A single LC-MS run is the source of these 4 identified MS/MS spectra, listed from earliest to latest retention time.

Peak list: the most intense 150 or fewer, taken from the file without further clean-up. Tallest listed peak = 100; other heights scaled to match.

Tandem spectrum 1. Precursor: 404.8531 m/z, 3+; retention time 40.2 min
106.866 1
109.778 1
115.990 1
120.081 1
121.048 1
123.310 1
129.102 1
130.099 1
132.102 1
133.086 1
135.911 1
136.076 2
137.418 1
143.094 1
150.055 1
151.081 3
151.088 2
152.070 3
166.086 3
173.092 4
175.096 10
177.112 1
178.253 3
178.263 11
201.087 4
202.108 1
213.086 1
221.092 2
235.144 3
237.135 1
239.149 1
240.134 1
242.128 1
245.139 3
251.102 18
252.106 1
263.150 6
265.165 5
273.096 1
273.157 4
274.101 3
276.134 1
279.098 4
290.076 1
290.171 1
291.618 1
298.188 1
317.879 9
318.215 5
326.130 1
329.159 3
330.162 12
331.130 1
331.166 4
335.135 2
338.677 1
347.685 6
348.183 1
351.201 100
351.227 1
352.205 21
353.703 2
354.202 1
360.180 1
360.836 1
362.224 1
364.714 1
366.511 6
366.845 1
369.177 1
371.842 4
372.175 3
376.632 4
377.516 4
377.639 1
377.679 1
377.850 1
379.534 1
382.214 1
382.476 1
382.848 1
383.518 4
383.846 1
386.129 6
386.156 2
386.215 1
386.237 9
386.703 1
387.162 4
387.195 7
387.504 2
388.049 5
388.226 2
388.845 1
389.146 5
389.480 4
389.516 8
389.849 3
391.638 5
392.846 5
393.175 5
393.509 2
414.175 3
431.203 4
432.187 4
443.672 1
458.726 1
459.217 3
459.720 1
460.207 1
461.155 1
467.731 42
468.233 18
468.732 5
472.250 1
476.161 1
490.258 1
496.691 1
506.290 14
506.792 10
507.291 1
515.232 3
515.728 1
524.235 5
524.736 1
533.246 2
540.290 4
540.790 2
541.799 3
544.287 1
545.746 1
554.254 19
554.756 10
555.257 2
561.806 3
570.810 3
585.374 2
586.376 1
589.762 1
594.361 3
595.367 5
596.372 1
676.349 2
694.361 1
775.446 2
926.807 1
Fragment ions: y1 (166.086); y3 (431.203); y4 (544.287); y7^2+ (467.731); y8^3+ (366.511); b2 (279.098); b4^2+ (291.618); b5^2+ (335.135); b7^2+ (460.207); b8^2+ (524.235); y2-H2O (276.134); y3-NH3 (414.175); y7-H2O^2+ (458.726); y7-NH3^2+ (459.217); b5-H2O^2+ (326.130); b8-H2O^2+ (515.232); a2 (251.102); parent-CH4SO^3+ (383.518); immonium F (120.081); immonium Y (136.076); a2 M+1 (252.106); y8^3+ M+1 (366.845); y7-NH3^2+ M+1 (459.720); y7^2+ M+1 (468.233); y7^2+ M+2 (468.732); b8-H2O^2+ M+1 (515.728); b8^2+ M+1 (524.736)
ID: DYM[Oxidation]RSLHQF, confident, 99%
Backbone bonds with an ion: 7 of 8

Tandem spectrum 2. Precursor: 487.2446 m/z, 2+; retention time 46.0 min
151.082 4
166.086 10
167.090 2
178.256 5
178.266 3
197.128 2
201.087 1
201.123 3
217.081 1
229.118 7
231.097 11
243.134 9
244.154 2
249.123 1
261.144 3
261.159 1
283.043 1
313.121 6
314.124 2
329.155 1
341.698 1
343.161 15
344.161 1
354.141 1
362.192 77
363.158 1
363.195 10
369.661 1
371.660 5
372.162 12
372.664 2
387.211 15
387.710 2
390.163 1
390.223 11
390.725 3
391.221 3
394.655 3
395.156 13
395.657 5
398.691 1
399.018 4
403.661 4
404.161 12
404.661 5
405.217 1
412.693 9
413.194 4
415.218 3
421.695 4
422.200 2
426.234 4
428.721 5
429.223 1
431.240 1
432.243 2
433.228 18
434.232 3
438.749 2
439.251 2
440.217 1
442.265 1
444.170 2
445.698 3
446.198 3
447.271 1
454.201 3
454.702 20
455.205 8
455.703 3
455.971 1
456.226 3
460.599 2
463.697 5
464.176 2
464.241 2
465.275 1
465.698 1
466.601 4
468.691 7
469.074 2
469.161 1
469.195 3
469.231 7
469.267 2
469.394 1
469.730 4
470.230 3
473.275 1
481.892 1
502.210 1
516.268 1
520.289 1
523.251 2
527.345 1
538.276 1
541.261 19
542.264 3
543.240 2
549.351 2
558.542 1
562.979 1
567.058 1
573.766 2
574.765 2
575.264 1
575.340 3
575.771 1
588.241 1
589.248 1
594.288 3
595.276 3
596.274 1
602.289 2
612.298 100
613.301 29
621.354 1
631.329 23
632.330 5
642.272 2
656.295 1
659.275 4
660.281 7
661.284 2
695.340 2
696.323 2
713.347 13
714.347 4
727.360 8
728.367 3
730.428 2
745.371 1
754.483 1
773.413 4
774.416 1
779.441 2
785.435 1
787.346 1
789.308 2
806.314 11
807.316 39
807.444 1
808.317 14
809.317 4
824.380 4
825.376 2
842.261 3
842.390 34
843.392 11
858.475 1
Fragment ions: y2 (261.144); y3 (362.192); y4 (433.228); y6 (631.329); y7 (745.371); b2 (229.118); b3 (343.161); b4 (440.217); b5 (541.261); b6 (612.298); b7 (713.347); b8 (842.390); y2-H2O (243.134); y4-H2O (415.218); y5-H2O (516.268); y7-H2O (727.360); b5-H2O (523.251); b6-H2O (594.288); b6-NH3 (595.276); b7-H2O (695.340); b7-NH3 (696.323); b8-H2O (824.380); a2 (201.123); TE internal (231.097); b3 M+1 (344.161); y3 M+1 (363.195); y4 M+1 (434.232); b5 M+1 (542.264); b6 M+1 (613.301); y6 M+1 (632.330); b7 M+1 (714.347); y7-H2O M+1 (728.367); b8 M+1 (843.392)
ID: VENPTATEI, confident, 99%
Backbone bonds with an ion: 7 of 8
Another precursor seems to contribute: SEHFSAM[Oxidation]F (2+, m/z 486.20): y1 (166.086); b2 (217.081); y2 (313.121); b3 (354.141); b5 (588.241); b6 (659.275); b7 (806.314)

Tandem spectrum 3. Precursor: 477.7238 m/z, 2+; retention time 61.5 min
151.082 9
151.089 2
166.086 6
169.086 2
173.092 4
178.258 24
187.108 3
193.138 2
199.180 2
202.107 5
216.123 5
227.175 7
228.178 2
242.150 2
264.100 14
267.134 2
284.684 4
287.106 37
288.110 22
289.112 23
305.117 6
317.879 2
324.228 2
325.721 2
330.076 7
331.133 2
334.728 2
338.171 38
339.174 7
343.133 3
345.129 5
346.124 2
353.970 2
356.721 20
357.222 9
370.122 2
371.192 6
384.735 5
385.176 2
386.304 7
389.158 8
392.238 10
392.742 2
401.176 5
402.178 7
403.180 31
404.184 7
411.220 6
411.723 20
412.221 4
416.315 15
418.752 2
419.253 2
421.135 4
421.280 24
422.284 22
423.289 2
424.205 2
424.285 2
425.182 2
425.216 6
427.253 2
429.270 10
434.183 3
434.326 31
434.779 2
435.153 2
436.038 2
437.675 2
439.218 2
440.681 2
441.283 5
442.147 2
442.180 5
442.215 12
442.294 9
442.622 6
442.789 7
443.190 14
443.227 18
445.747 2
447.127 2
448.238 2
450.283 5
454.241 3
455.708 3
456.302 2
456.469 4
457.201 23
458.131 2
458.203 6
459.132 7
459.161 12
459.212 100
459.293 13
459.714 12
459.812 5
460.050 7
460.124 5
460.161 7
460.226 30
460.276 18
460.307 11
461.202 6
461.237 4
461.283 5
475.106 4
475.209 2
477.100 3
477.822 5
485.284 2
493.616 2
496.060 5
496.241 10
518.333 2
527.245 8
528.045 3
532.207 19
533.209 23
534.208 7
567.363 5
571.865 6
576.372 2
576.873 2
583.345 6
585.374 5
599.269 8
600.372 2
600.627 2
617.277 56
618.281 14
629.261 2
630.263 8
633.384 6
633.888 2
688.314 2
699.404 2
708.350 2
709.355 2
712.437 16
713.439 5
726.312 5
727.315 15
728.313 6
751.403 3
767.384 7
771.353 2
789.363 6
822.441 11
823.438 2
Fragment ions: y1 (166.086); y2 (267.134); y3 (338.171); y4 (439.218); y5 (496.241); b3 (346.124); b4 (459.212); b6 (617.277); b7 (688.314); b8 (789.363); b6-H2O (599.269); b8-H2O (771.353); y3 M+1 (339.174); b6 M+1 (618.281)
ID: DETLGTATF, confident, 98%
Backbone bonds with an ion: 6 of 8

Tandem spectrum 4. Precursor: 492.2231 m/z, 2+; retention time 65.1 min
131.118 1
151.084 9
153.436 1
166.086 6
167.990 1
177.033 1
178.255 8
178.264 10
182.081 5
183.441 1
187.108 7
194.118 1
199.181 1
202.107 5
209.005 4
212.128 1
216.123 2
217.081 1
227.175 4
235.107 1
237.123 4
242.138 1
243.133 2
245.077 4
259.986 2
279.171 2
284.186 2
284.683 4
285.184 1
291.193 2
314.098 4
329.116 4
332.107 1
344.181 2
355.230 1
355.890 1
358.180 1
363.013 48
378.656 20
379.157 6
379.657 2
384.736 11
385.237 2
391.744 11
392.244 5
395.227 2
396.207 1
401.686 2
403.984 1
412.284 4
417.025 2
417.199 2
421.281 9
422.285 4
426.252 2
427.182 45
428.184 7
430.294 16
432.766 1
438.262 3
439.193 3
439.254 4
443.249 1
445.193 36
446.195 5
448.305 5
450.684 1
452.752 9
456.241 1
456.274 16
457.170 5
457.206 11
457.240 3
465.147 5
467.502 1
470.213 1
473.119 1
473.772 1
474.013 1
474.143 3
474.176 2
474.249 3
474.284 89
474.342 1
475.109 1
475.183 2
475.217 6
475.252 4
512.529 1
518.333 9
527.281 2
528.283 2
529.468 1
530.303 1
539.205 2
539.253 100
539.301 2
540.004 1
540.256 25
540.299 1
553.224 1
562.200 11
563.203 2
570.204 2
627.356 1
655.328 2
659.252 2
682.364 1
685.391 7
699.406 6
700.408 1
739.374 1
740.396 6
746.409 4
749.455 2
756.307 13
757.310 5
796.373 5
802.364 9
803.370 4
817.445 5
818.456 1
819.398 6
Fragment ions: y1 (182.081); y2 (329.116); y4 (539.253); y6 (739.374); b2 (245.077); b3 (332.107); b4 (445.193); b6 (655.328); b7 (802.364); y4-CH4SO (475.252); b3-H2O (314.098); b4-H2O (427.182); a2 (217.081); a4 (417.199); PIM[Oxidation] internal (358.180); b4-H2O M+1 (428.184); b4 M+1 (446.195); y4 M+1 (540.256); b7 M+1 (803.370)
ID: DESIPIM[Oxidation]Y, confident, 99%
Backbone bonds with an ion: 5 of 7

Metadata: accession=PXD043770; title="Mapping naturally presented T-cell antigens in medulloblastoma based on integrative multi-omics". This one is from Homo sapiens. Immunopeptidomics atlas of medulloblastoma: HLA class I and class II peptides were immunoprecipitated from tumors of patients and sequenced by LC-MS/MS to find tumor-associated antigens, compared against a benign immunopeptidome database and integrated with transcriptomic and epigenetic data. Each tumor gives HLA class I and, for some, class II eluates, often with repeated injections. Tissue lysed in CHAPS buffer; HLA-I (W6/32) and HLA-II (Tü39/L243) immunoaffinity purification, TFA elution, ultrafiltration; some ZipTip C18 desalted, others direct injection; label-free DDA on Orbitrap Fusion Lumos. Experimental condition: material: brain tumor tissue; clinical group: medulloblastoma; extract: HLA class I immunoprecipitation (W6/32). The workflow contained no protease digestion step. Instrument: Orbitrap Fusion Lumos, CID.